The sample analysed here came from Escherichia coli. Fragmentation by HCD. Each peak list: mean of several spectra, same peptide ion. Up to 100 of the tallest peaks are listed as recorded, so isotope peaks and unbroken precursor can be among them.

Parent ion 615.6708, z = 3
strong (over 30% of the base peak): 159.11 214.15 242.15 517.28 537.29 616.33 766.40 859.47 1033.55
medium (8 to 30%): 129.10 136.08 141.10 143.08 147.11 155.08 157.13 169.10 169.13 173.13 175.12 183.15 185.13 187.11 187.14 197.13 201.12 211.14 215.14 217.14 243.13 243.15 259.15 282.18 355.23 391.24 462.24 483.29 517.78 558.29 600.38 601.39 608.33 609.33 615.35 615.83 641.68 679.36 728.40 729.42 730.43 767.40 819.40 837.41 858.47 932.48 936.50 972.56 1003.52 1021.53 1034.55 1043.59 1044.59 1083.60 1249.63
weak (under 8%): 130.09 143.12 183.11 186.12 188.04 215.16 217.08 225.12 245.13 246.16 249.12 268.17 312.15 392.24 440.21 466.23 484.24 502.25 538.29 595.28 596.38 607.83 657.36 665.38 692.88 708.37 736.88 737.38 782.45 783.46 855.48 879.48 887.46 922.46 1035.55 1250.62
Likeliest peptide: [+57.0215]-ALLQISEPGLSAAPHQR
Estimated confidence: 99%
Modifications: carbamidomethylation on the N-terminus; Explained intensity: 39%; Protein: Chaperone protein HscA (hscA, P0A6Z1); Residues: 2-18; Species: Escherichia coli
Identified fragments: 175.12 y1; 214.15 a2; 215.16 a2 isotope; 242.15 b2; 243.15 b2 isotope; 268.17 internal PGL; 355.23 b3; 483.29 b4; 517.28 y10 2+; 517.78 y10 2+ isotope; 537.29 y4; 538.29 y4 isotope; 596.38 b5; 608.33 y5; 609.33 y5 isotope; 679.36 y6; 736.88 y14-H2O 2+; 737.38 y14-H2O 2+ isotope; 766.40 y7; 767.40 y7 isotope; 879.48 y8; 936.50 y9; 1033.55 y10; 1034.55 y10 isotope; 1035.55 y10 2nd isotope; 1249.63 y12; 1250.62 y12 isotope